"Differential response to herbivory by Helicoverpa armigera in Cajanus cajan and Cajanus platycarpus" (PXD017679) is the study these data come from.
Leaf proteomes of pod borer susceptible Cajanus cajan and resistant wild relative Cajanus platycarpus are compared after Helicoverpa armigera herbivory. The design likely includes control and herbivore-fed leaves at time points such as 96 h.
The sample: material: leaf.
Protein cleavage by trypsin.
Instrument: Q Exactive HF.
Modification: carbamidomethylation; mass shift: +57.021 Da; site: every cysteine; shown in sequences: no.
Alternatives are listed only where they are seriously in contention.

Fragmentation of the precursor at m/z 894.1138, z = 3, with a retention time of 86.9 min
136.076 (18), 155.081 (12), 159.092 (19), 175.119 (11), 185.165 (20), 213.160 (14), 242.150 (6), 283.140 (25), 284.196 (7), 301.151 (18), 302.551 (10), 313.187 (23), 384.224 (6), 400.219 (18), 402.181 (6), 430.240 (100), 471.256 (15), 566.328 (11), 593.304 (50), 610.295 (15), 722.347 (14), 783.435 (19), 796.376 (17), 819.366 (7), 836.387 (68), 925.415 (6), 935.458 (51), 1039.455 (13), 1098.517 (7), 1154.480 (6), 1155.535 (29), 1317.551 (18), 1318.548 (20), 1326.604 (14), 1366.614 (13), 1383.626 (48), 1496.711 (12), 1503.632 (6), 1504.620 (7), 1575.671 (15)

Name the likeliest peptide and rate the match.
{"ATQVALQAIQCLGGNGYVNEYPTGR": 0.99}

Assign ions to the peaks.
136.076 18 immonium Y
155.081 12 b2-H2O
159.092 19 ?
175.119 11 y1
185.165 20 ?
213.160 14 ?
242.150 6 int(LQ)
283.140 25 b3-H2O
284.196 7 int(VAL)
301.151 18 b3
302.551 10 ?
313.187 23 int(ALQ)
384.224 6 int(ALQA)
400.219 18 b4
402.181 6 int(IQC)
430.240 100 y4
471.256 15 b5
566.328 11 b6-H2O
593.304 50 y5
610.295 15 ?
722.347 14 y6
783.435 19 b8
796.376 17 ?
819.366 7 y7-NH3
836.387 68 y7
925.415 6 ?
935.458 51 y8
1039.455 13 ?
1098.517 7 y9
1154.480 6 ?
1155.535 29 y10
1317.551 18 ?
1318.548 20 ?
1326.604 14 y12
1366.614 13 ?
1383.626 48 y13
1496.711 12 y14
1503.632 6 ?
1504.620 7 ?
1575.671 15 ?

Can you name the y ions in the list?
y1, y4, y5, y6, y7, y8, y9, y10, y12, y13 and y14.

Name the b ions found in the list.
b3, b4, b5 and b8.

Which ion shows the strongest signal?
m/z 430.240 is identified as y4, representing the last 4 residues (PTGR), charge 1+.

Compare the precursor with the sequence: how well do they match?
Theoretical m/z = 894.1098, thus error = +4.5 ppm.